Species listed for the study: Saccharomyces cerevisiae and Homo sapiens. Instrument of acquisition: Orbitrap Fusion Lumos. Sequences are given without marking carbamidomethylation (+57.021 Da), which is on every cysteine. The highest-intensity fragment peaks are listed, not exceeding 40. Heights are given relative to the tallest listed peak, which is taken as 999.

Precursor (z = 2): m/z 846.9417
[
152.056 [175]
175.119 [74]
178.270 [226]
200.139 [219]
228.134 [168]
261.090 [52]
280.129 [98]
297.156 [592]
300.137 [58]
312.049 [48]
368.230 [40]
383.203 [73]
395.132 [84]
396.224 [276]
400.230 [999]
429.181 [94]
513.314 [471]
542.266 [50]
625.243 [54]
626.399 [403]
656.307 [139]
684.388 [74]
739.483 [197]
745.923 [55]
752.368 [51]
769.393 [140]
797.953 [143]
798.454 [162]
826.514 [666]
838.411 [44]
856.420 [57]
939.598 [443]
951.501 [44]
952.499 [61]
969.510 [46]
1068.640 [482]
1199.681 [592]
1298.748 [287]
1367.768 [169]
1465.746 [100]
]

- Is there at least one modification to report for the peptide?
  Reportable modification: yes; phosphorylation on S3.

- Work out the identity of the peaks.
  m/z 175.119: y1
m/z 400.230: y3
m/z 513.314: y4
m/z 626.399: y5
m/z 739.483: y6
m/z 826.514: y7
m/z 939.598: y8
m/z 1068.640: y9
m/z 1199.681: y10
m/z 1298.748: y11
m/z 1465.746: y12
m/z 228.134: b2
m/z 395.132: b3
m/z 625.243: b5
m/z 383.203: y3-NH3
m/z 1367.768: y12-H3PO4
m/z 684.388: y12-H3PO4 2+
m/z 297.156: b3-H3PO4
m/z 396.224: b4-H3PO4
m/z 656.307: b6-H3PO4
m/z 769.393: b7-H3PO4
m/z 856.420: b8-H3PO4
m/z 969.510: b9-H3PO4
m/z 200.139: a2
m/z 797.953: parent-H3PO4 2+
m/z 261.090: internal-ME
m/z 798.454: parent-H3PO4 2+ isotope

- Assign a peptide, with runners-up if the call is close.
  NLS(+79.97)VMELSILLPQR
Estimated confidence: 0.99